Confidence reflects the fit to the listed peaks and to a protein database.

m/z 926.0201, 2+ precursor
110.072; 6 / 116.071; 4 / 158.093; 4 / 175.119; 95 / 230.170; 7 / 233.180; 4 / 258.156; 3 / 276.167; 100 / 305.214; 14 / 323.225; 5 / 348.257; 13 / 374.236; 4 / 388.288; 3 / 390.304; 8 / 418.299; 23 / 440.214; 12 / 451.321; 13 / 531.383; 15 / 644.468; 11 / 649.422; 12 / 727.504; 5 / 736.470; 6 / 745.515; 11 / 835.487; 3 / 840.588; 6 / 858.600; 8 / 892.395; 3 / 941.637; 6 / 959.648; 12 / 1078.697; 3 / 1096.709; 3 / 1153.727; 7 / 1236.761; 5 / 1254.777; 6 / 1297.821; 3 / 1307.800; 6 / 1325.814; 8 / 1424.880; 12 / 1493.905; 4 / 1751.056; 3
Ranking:
1) (tmtpro)-LILTLTHGTAVC(triox)TR	0.90
Molecular formula: C73[13C]7H140N20[15N]2O25S
Theoretical neutral mass: 1850.0256 Da
Share of listed intensity explained: 81%
Bonds covered: 13 of 13
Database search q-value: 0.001
From protein: Fatty acid-binding protein, heart (FABP3, P05413)
Protein positions: 114-127
Taxon: Homo sapiens
Measured neutral mass: 1850.026 Da
Order taken from the database: none
Marked peaks: 110.072 is Imm-H | 158.093 is y1-NH3 | 175.119 is y1 | 258.156 is y2-H2O | 276.167 is y2 | 305.214 is intact tag | 390.304 is a1 | 418.299 is b1 | 531.383 is b2 | 644.468 is b3 | 727.504 is b4-H2O | 745.515 is b4 | 840.588 is b5-H2O | 858.600 is b5 | 892.395 is y8 | 941.637 is b6-H2O | 959.648 is b6 | 1078.697 is b7-H2O | 1096.709 is b7 | 1153.727 is b8 | 1236.761 is b9-H2O | 1254.777 is b9 | 1297.821 is a10 | 1307.800 is b10-H2O | 1325.814 is b10 | 1424.880 is b11

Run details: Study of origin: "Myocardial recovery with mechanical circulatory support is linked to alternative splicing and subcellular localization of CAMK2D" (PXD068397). Species of origin: Homo sapiens. Enzyme used for proteolysis: trypsin. The instrument in this experiment was Q Exactive HF-X. Multiply charged fragments may be listed at their singly charged m/z, since the data were charge-deconvoluted.